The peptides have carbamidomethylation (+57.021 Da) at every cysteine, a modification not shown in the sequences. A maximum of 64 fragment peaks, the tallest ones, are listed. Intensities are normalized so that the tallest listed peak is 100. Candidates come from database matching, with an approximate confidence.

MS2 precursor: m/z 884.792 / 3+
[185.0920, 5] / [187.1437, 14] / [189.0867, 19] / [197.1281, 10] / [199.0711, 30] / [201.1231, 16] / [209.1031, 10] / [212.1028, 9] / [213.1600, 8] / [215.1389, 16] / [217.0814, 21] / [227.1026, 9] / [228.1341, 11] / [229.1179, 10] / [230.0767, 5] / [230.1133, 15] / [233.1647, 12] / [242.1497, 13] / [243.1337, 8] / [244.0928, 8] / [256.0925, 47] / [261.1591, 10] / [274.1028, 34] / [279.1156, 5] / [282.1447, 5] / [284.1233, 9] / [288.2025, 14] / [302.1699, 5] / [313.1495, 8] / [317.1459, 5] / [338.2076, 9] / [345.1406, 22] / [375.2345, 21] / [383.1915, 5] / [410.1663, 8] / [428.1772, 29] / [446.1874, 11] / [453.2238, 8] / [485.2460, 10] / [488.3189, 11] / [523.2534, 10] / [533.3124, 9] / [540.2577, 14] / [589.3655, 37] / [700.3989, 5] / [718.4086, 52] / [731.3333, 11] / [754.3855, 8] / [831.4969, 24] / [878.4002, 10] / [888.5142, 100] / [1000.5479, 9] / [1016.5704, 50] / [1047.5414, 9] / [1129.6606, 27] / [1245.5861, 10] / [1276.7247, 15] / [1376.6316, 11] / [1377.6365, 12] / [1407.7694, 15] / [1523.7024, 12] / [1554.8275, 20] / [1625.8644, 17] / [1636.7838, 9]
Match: DTGATISPFHAFMFLQGLETLSLR 99%
Formula: C121H186N30O35S; Monoisotopic mass: 2651.3418 Da; Matched intensity: 84%; From protein: L-methionine gamma-lyase (mgl_2, C7GAZ7); Position in protein: 277-300
Explained peaks: 185.0920 internal SP | 187.1437 internal TI-CO | 189.0867 a2 | 197.1281 internal TI-H2O | 199.0711 b2-H2O | 201.1231 internal IS | 209.1031 internal HA | 212.1028 internal TGA-H2O | 215.1389 internal TI | 217.0814 b2 | 230.1133 internal TGA | 233.1647 internal FL-CO | 242.1497 internal LQ | 243.1337 internal LE | 256.0925 b3-H2O | 261.1591 internal FL | 274.1028 b3 | 279.1156 internal FM | 288.2025 y2 | 302.1699 internal TIS | 317.1459 a4 | 345.1406 b4 | 375.2345 y3 | 428.1772 b5-H2O | 446.1874 b5 | 453.2238 internal PFHA | 488.3189 y4 | 589.3655 y5 | 700.3989 y6-H2O | 718.4086 y6 | 731.3333 internal PFHAFM | 831.4969 y7 | 888.5142 y8 | 1016.5704 y9 | 1047.5414 y18++ | 1129.6606 y10 | 1245.5861 b12 | 1276.7247 y11 | 1376.6316 b13 | 1377.6365 b13 iso1 | 1407.7694 y12 | 1523.7024 b14 | 1554.8275 y13 | 1625.8644 y14 | 1636.7838 b15

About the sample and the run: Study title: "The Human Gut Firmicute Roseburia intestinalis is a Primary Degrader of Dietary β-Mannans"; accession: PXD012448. This sample is of Roseburia intestinalis L1-82 origin. Experimental condition: strain: L1-82; genome: PRJNA30005; medium: YCFA with 0.5% glucose; time: mid-exponential phase. Protein cleavage by trypsin. Instrument and fragmentation method: Q Exactive, HCD.